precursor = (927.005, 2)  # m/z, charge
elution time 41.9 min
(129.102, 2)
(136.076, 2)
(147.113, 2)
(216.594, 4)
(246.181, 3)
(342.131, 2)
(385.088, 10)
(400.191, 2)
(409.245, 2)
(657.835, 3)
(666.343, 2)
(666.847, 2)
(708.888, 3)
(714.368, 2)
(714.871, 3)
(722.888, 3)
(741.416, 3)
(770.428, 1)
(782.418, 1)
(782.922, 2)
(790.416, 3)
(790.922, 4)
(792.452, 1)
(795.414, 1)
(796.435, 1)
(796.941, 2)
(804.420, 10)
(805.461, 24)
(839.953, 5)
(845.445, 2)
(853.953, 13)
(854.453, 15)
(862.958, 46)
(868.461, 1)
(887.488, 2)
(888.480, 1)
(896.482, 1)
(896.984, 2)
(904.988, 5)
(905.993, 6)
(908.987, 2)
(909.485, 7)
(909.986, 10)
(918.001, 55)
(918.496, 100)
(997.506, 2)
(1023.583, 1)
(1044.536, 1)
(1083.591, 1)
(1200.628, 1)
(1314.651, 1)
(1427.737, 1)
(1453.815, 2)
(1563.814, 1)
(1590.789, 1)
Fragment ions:
p-NH3^2+	918.50
p-H2O^2+	918.00
y13^2+	805.46
y14-NH3^2+	854.45
b14^2+	853.95
b13^2+	804.42
b12^2+	722.89
y2	246.18
b12-NH3^2+ isotope	714.87
b11-NH3^2+	657.84
b12-NH3^2+	714.37
b3	400.19
y13-NH3^2+	796.94
y3	409.25
b14-NH3^2+	845.45
imm(Y)	136.08
b11^2+ isotope	666.85
b11^2+	666.34
y1	147.11
y1-H2O	129.10
y12	1453.82
b13-NH3	1590.79
b6	770.43
b12-NH3	1427.74
b13-H2O^2+	795.41
y7	792.45
b11-NH3	1314.65
y9	1083.59
Interpretation: QDRITRYQGVNLYVK
Conf.: very strong
Lower-ranked matches: none in contention
Modified residues: none
Calculated mass: 1851.9955 Da
Intensity explained: 67%
Backbone bonds with an ion: 8 of 14
Organism: Mus musculus
Precursor neutral mass: 1851.995 Da
Order taken from the database: Q1-D2, I4-R6, Y7-Q8, G9-N11

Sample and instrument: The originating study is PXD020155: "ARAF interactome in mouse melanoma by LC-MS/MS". Sample from Mus musculus. Experimental condition: strain: NRAS-mutated mouse melanoma cells; material: cultured melanoma cells; medium: HAM F-12 with 10% fetal bovine serum; extract: anti-ARAF immunoprecipitation, on-bead tryptic digest. Digestion of the proteins employed trypsin. Setup: Q Exactive HF-X, HCD.